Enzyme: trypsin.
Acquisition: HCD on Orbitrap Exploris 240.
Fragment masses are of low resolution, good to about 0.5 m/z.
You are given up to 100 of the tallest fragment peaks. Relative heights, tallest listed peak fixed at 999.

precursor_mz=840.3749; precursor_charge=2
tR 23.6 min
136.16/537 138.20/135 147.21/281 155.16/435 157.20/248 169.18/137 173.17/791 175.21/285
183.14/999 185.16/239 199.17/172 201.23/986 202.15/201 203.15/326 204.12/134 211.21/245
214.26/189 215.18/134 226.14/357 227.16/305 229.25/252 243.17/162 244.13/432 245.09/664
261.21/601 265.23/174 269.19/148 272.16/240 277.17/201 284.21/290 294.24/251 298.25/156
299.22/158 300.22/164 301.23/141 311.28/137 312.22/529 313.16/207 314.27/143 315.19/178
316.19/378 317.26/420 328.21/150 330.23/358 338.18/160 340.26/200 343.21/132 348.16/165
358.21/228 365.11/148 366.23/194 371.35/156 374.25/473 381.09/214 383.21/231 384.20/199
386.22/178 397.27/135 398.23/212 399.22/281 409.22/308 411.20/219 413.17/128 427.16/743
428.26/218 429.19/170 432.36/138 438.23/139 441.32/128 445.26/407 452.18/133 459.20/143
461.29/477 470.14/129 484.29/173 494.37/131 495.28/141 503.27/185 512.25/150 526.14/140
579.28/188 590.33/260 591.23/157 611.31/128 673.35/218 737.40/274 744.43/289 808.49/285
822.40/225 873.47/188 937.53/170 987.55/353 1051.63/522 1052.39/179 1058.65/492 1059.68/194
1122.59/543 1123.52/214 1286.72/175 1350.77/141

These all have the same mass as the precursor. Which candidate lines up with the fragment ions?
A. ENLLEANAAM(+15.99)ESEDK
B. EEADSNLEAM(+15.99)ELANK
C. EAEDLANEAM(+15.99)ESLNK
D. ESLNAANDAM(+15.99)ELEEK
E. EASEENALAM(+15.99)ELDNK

Chosen: C (EAEDLANEAM(+15.99)ESLNK).

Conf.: 0.99
Assigned peaks: 147.21 y1 +K, 261.21 y2 +N, 374.25 y3 +L, 461.29 y4 +S, 590.33 y5 +E, 737.40 y6 +M(+15.99), 808.49 y7 +A, 937.53 y8 +E, 1051.63 y9 +N, 1122.59 y10 +A, 1350.77 y12 +DL, 201.23 b2 +EA, 330.23 b3 +E, 445.26 b4 +D, 183.14 b2-H2O, 312.22 b3-H2O, 427.16 b4-H2O, 611.31 b6-H2O, 173.17 a2, 428.26 b4-H2O isotope, 1123.52 y10 isotope